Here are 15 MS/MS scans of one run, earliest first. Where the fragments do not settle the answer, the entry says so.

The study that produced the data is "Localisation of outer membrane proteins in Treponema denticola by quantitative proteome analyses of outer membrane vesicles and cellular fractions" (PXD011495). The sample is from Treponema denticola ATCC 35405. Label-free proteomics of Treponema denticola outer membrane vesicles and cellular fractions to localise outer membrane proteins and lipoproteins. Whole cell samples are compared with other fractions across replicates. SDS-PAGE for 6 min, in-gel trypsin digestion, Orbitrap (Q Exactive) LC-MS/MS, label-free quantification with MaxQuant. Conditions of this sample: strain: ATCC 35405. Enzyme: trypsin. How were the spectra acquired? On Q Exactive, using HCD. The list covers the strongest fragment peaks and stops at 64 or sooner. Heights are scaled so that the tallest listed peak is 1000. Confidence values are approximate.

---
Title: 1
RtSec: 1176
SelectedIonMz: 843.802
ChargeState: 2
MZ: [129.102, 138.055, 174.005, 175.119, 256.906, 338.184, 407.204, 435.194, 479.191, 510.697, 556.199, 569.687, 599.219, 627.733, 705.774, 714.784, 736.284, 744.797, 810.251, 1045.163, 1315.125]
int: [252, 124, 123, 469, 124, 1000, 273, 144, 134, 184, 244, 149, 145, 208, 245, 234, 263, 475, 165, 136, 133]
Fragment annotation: no assignments
Putative IDs: none found

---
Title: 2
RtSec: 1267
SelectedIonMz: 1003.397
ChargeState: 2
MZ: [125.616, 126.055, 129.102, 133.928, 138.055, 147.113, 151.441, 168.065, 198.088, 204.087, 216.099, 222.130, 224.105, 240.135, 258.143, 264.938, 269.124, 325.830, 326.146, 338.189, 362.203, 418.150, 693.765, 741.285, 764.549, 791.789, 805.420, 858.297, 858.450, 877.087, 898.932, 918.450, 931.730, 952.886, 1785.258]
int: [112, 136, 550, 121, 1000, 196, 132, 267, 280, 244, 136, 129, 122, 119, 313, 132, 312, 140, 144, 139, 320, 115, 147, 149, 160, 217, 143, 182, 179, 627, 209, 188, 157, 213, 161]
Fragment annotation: no assignments
Putative IDs: no peptide assigned

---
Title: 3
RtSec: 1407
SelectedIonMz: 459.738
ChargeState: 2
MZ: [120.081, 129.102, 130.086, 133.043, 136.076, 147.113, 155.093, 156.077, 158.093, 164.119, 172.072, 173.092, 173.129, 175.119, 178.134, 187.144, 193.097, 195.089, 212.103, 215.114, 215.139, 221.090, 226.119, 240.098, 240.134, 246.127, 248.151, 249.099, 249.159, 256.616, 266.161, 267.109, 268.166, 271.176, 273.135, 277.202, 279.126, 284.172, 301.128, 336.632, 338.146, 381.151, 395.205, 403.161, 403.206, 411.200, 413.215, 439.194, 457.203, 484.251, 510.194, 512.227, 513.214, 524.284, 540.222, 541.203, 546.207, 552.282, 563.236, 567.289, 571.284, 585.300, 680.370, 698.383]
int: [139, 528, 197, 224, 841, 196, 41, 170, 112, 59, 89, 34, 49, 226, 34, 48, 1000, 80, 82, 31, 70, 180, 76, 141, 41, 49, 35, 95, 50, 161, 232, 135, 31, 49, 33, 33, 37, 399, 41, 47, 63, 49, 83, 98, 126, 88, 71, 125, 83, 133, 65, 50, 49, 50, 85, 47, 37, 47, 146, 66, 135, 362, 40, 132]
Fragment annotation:
147.113 y1 +K
284.172 y2 +H
413.215 y3 +E
484.251 y4 +A
585.300 y5 +T
698.383 y6 +I
221.090 b2 +GY
129.102 y1-H2O
130.086 y1-NH3
266.161 y2-H2O
395.205 y3-H2O
567.289 y5-H2O
680.370 y6-H2O
193.097 a2
173.092 int TA
187.144 int IT-CO
215.139 int IT
249.099 int EH-H2O
267.109 int EH
338.146 int AEH
439.194 int TAEH
136.076 imm Y
Putative IDs:
1. GYITAEHK, high, 98%

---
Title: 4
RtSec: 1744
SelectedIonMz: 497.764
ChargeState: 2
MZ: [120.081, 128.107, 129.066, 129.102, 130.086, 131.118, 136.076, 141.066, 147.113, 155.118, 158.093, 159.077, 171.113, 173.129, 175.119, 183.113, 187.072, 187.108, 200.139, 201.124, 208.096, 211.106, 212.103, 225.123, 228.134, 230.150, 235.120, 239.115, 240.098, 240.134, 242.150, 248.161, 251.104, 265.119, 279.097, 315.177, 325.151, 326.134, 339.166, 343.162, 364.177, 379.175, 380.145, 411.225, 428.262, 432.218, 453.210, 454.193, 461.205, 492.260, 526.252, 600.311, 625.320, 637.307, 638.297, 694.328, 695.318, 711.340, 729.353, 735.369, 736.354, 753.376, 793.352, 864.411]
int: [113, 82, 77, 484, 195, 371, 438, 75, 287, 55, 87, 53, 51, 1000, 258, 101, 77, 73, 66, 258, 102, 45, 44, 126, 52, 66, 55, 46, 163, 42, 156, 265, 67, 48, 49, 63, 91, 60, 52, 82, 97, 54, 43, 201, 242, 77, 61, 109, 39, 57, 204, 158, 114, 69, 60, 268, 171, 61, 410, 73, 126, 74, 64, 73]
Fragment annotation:
147.113 y1 +K
248.161 y2 +T
411.225 y3 +Y
526.252 y4 +D
625.320 y5 +V
753.376 y6 +Q
242.150 b2 +LQ
129.102 y1-H2O
130.086 y1-NH3
230.150 y2-H2O
735.369 y6-H2O
736.354 y6-NH3
864.411 y7-NH3
432.218 y7-H2O 2+
225.123 b2-NH3
729.353 b6-H2O
343.162 int QVD
380.145 int DYT
136.076 imm Y
Putative IDs:
1. LQQVDYTK, high, 98%

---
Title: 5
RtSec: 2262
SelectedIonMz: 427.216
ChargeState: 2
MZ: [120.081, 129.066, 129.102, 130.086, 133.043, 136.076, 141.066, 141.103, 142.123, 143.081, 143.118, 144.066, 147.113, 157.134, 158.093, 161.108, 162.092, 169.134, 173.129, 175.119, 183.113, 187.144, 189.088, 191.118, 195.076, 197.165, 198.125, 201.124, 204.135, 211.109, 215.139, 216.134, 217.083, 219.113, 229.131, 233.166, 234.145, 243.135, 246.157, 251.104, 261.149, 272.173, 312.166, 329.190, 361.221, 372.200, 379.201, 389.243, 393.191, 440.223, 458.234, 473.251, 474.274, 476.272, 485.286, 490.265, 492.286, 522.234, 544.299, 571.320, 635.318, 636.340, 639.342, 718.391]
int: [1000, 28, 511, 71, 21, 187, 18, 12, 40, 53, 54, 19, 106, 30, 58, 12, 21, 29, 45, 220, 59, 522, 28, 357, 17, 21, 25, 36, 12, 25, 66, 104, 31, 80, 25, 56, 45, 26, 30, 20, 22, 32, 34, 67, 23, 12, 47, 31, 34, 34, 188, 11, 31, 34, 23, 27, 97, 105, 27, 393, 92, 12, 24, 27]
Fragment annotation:
175.119 y1 +R
246.157 y2 +A
393.191 y3 +M(+15.99)
522.234 y4 +E
635.318 y5 +L
219.113 b2 +AF
158.093 y1-NH3
229.131 y2-NH3
458.234 y4-CH4SO
571.320 y5-CH4SO
718.391 y6-CH4SO
191.118 a2
120.081 imm F
Putative IDs:
1. AFLEM(+15.99)AR, medium, 75%
2. other, very low, 25%

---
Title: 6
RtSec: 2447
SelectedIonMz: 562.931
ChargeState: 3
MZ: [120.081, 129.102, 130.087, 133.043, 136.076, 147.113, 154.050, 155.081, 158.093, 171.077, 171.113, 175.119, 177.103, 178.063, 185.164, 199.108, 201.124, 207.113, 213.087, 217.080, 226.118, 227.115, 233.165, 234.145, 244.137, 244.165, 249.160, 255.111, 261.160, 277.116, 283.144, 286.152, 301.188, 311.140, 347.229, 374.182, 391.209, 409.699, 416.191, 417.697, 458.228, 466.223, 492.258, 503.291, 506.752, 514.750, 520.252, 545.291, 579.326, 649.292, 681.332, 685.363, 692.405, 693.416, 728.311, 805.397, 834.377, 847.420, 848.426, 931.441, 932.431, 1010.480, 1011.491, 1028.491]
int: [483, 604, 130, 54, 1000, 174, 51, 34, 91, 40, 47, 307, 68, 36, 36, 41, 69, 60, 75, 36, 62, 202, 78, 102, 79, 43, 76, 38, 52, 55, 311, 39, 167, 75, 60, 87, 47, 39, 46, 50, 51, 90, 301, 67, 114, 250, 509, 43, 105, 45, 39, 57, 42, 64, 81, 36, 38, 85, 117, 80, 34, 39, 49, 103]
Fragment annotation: no assignments
Putative IDs: unknown

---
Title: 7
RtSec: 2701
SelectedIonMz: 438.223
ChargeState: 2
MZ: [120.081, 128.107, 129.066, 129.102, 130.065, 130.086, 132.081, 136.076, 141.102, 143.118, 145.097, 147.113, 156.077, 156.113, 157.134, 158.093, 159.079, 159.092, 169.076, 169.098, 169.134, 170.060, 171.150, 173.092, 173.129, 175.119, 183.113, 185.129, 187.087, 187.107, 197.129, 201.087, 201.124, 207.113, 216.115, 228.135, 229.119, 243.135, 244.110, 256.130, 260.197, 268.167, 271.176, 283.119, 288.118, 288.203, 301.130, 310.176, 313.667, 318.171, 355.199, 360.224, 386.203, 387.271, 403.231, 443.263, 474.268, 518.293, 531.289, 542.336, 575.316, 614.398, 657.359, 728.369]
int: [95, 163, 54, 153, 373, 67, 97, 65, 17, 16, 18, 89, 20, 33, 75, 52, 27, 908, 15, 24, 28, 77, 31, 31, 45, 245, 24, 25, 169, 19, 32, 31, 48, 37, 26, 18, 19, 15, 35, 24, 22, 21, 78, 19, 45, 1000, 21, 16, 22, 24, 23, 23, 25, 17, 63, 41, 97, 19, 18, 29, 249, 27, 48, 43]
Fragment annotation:
175.119 y1 +R
288.203 y2 +I
403.231 y3 +D
474.268 y4 +A
575.316 y5 +T
301.130 b3 +GGW
158.093 y1-NH3
271.176 y2-NH3
386.203 y3-NH3
283.119 b3-H2O
145.097 int TA-CO
173.092 int TA
201.124 int DI-CO
216.115 int GW-CO
229.119 int DI
244.110 int GW
288.118 int TAD
159.092 imm W
Putative IDs:
1. GGWTADIR, fairly high, 85%
2. other, very low, 15%

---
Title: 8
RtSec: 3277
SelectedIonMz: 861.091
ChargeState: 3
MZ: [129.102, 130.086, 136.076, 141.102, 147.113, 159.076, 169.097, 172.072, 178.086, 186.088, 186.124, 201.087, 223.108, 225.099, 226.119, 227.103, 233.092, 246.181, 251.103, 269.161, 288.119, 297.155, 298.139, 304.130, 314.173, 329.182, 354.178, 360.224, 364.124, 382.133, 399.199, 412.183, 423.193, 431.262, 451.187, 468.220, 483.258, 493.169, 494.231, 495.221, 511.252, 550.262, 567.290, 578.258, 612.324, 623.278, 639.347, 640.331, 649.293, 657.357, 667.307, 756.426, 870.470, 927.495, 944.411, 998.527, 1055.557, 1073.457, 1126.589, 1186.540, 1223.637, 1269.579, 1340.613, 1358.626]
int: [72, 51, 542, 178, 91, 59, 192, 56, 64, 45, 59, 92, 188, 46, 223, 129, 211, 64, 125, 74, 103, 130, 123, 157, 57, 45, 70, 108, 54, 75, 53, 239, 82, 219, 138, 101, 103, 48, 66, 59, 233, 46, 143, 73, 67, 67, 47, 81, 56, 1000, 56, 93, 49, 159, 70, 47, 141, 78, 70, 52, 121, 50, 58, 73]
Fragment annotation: no assignments
Putative IDs: none found

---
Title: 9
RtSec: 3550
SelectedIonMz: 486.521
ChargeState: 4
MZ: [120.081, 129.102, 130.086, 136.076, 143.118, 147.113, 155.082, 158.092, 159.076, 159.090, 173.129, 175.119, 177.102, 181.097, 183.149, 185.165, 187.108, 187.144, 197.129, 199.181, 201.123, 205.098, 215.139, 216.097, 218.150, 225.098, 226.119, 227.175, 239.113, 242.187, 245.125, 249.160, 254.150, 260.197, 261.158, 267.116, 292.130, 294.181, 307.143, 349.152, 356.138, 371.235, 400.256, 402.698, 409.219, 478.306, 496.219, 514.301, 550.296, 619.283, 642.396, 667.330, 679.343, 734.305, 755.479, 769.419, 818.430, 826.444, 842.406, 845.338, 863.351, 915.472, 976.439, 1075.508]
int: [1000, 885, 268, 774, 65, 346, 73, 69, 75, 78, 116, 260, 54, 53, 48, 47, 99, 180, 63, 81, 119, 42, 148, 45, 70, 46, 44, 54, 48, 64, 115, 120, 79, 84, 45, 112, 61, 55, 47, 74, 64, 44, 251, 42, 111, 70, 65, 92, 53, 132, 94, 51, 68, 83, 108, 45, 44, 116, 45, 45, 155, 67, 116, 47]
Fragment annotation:
147.113 y1 +K
400.256 y4 +PGV
514.301 y5 +N
642.396 y6 +K
755.479 y7 +I
976.439 b8
129.102 y1-H2O
130.086 y1-NH3
215.139 a2
254.150 int PGV
120.081 imm F
Putative IDs:
1. IEDFREADLVIKNPGVK, fairly high, 90%

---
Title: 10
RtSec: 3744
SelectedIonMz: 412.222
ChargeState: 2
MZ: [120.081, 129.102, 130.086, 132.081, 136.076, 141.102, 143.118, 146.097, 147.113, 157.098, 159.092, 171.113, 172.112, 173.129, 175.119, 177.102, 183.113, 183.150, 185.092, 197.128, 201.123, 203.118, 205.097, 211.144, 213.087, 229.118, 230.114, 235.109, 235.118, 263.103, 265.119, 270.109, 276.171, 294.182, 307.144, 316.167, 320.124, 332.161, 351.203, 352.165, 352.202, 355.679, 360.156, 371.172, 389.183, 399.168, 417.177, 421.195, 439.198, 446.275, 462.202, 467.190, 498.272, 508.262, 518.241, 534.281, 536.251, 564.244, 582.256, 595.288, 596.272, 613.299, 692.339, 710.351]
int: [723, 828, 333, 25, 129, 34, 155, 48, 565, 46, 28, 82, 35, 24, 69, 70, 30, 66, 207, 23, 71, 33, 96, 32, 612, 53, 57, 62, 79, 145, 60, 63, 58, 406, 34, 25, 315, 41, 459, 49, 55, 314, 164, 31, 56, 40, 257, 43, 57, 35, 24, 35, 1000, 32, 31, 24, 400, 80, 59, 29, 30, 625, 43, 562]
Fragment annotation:
147.113 y1 +K
294.182 y2 +F
351.203 y3 +G
498.272 y4 +F
613.299 y5 +D
710.351 y6 +P
355.679 y6 2+
211.144 b2 +IP
129.102 y1-H2O
130.086 y1-NH3
276.171 y2-H2O
595.288 y5-H2O
596.272 y5-NH3
692.339 y6-H2O
183.150 a2
177.102 int FG-CO
185.092 int PD-CO
205.097 int FG
213.087 int PD
235.109 int DF-CO
263.103 int DF
320.124 int DFG
352.165 int FGF
360.156 int PDF
417.177 int PDFG
467.190 int DFGF
564.244 int PDFGF
120.081 imm F
Putative IDs:
1. IPDFGFK, high, 98%

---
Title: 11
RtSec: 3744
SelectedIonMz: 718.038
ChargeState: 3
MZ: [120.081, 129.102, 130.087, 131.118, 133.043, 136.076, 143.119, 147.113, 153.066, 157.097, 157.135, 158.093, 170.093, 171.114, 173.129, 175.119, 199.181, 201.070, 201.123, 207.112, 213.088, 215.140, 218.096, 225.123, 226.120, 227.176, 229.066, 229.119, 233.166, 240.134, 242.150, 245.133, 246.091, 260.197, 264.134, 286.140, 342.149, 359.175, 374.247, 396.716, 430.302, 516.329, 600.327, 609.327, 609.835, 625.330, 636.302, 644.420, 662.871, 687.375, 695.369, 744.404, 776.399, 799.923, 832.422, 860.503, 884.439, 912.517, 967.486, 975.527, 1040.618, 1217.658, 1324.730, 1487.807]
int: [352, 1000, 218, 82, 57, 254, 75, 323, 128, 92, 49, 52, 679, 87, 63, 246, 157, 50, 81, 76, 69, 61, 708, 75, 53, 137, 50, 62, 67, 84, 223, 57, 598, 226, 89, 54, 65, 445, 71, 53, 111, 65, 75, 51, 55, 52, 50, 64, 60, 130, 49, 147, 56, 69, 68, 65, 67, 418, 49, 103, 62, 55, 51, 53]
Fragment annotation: no assignments
Putative IDs: no reliable match

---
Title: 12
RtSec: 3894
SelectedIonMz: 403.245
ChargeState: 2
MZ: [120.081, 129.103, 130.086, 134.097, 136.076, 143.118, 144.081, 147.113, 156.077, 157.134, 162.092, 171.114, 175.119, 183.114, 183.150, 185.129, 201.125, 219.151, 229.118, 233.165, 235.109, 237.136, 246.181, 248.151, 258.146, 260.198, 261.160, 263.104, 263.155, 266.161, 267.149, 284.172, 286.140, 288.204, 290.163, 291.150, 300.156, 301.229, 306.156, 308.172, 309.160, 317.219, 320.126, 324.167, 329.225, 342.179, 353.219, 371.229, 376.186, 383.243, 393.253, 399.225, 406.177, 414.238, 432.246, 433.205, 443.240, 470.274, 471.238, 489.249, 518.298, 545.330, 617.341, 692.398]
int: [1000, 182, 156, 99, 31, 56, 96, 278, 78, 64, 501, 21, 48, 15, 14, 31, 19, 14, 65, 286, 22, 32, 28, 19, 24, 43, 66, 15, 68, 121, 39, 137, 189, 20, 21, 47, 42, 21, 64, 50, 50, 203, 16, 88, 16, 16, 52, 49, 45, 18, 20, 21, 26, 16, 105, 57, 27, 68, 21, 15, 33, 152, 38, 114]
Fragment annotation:
147.113 y1 +K
260.198 y2 +I
317.219 y3 +G
432.246 y4 +D
545.330 y5 +L
692.398 y6 +F
261.160 b2 +LF
129.103 y1-H2O
130.086 y1-NH3
414.238 y4-H2O
233.165 a2
143.118 int GI-CO
171.114 int GI
201.125 int LD-CO
229.118 int LD
286.140 int LDG
376.186 int FLD
399.225 int LDGI
120.081 imm F
Putative IDs:
1. LFLDGIK, fairly high, 95%

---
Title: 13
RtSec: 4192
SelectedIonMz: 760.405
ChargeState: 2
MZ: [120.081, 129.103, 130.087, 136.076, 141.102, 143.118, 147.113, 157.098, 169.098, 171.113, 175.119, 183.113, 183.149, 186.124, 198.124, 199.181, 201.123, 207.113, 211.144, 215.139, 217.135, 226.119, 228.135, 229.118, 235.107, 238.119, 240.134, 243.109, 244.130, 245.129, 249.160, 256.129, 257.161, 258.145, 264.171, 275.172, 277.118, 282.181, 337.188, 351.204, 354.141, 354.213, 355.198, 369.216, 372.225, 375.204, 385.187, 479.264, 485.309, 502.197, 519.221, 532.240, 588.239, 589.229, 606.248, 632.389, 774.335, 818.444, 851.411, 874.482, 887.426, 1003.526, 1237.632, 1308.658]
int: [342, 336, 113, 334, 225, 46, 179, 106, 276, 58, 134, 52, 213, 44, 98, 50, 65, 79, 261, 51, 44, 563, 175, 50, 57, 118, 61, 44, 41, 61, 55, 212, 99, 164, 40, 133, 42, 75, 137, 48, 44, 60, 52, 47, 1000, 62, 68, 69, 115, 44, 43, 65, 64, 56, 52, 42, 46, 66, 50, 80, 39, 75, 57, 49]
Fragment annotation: no assignments
Putative IDs: not identified

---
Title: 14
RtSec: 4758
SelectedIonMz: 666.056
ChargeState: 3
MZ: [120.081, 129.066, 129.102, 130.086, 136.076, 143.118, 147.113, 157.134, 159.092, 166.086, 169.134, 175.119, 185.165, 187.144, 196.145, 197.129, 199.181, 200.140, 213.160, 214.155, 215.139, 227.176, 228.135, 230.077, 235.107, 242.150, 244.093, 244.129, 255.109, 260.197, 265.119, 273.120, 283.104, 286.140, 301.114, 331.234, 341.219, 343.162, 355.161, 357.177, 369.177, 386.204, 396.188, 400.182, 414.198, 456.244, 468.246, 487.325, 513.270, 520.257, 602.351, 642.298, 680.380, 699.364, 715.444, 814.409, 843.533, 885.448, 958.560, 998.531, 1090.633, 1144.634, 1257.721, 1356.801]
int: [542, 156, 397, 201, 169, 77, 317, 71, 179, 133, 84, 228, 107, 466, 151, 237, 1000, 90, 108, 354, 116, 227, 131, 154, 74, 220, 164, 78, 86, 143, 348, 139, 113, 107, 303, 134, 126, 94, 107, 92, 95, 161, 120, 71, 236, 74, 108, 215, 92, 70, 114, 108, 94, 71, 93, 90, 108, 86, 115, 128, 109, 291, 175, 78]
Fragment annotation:
147.113 y1 +K
260.197 y2 +I
331.234 y3 +A
487.325 y5 +GV
602.351 y6 +D
715.444 y7 +L
843.533 y8 +K
958.560 y9 +D
1144.634 y10 +W
1257.721 y11 +I
1356.801 y12 +V
227.176 b2 +LL
456.244 b5 +GDG
129.102 y1-H2O
130.086 y1-NH3
199.181 a2
228.135 int GVA
230.077 int GDG
242.150 int GAL
244.093 int DGA
286.140 int LGD
301.114 int GDGA
341.219 int GALV
343.162 int LGDG
357.177 int DGAL
159.092 imm W
Putative IDs:
1. LLGDGALVIWDKLDGVAIK, high, 99%

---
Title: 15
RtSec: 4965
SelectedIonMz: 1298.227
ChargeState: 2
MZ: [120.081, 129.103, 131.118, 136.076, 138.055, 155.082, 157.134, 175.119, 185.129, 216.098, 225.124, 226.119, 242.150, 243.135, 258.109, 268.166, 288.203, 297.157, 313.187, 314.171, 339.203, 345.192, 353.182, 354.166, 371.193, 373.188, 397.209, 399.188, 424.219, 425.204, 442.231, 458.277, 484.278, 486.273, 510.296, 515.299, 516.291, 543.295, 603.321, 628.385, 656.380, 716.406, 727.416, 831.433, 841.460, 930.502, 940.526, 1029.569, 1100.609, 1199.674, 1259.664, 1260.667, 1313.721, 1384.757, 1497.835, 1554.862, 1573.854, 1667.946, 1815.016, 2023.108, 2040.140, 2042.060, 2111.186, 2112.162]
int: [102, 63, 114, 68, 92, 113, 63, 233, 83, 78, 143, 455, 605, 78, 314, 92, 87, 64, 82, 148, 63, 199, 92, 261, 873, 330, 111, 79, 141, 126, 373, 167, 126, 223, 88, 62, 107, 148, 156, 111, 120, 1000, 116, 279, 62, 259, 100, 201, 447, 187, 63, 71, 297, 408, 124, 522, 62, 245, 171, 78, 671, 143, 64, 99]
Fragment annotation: no assignments
Putative IDs: unknown